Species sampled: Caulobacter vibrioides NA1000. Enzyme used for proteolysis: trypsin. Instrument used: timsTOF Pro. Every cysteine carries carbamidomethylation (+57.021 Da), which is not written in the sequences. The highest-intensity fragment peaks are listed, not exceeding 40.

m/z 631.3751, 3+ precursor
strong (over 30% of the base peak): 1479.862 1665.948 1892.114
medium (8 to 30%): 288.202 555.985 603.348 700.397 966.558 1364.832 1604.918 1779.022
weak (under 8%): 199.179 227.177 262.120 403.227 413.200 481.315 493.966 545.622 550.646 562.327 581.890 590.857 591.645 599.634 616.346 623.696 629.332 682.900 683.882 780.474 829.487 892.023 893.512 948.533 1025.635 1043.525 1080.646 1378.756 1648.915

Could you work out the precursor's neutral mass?
By the relation M = (m/z − 1.00728) × 3, M is 1891.103 Da.

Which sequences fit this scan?
LLWDALRPVKPSIDLR (confidence 99%)

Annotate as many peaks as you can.
1665.95 is y14; 1892.11 is prec; 1479.86 is y13; 700.40 is y6; 288.20 is y2; 1604.92 is b14; 1779.02 is y15; 603.35 is y5; 1364.83 is y12; 555.99 is y14(3+); 948.53 is b8-NH3; 590.86 is y10(2+); 1648.92 is y14-NH3; 227.18 is b2; 403.23 is y3; 413.20 is PSID internal; 199.18 is a2